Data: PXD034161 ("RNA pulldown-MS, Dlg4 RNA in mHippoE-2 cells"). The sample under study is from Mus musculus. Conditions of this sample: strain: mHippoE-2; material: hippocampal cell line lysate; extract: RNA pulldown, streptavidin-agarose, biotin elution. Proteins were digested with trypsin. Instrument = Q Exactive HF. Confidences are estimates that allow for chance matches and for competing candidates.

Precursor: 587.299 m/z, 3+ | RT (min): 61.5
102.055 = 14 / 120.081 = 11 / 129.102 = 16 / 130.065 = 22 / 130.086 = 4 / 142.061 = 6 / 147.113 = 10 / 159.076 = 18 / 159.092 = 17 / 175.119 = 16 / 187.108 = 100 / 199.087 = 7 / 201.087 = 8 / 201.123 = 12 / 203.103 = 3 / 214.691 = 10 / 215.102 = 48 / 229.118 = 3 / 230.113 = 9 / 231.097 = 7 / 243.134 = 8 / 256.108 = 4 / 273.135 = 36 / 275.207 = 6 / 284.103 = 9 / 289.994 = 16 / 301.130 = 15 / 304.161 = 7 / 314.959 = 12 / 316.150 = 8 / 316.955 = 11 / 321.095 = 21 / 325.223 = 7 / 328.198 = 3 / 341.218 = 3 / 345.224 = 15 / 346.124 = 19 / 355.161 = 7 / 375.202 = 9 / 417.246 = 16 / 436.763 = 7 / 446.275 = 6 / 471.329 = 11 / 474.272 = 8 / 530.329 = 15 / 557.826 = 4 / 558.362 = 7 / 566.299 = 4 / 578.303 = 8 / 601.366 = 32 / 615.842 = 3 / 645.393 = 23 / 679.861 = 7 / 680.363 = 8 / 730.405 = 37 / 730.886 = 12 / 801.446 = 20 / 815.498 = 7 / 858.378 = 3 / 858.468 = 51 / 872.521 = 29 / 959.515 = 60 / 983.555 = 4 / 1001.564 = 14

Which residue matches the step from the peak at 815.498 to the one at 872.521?
The gap amounts to 57.023; the matching residue is glycine (G) at residue mass 57.021.

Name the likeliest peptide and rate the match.
NWTEDIEGGISSPVKK
Reliability: very strong
Other possibilities: -

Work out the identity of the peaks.
y1 147.113
y2 275.207
y4 471.329
y5 558.362
y6 645.393
y8 815.498
y9 872.521
y9²⁺ 436.763
y10 1001.564
y11²⁺ 557.826
y13²⁺ 679.861
b2 301.130
y1-H2O 129.102
y1-NH3 130.086
y10-H2O 983.555
b2-NH3 284.103
a2 273.135
internal PVK 325.223
internal TED 346.124
Imm-E 102.055
Imm-W 159.092
y13²⁺ M+1 680.363